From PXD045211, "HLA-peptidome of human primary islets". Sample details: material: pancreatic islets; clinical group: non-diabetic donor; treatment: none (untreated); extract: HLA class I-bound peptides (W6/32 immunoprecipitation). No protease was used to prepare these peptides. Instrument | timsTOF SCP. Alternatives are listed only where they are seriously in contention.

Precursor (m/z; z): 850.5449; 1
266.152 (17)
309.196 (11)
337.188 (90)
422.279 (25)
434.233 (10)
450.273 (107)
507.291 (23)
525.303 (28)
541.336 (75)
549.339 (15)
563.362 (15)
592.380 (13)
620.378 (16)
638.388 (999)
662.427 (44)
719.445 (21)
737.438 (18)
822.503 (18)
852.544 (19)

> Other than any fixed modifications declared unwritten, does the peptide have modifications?
No, none.

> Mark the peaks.
638.388 = y7, 450.273 = internal-PPAAL, 337.188 = internal-PPAA, 541.336 = y6, 662.427 = b7, 507.291 = internal-PPAALG, 719.445 = b8, 266.152 = internal-PPA, 549.339 = b6

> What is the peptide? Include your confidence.
* LVPPAALGL (very high)

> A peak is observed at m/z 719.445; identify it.
Ion: b8. m/z: 719.445. Corresponds to the first 8 residues (LVPPAALG), charge 1+.

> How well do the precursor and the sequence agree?
The calculated m/z equals 850.5397; accordingly, the error equals +6.2 ppm.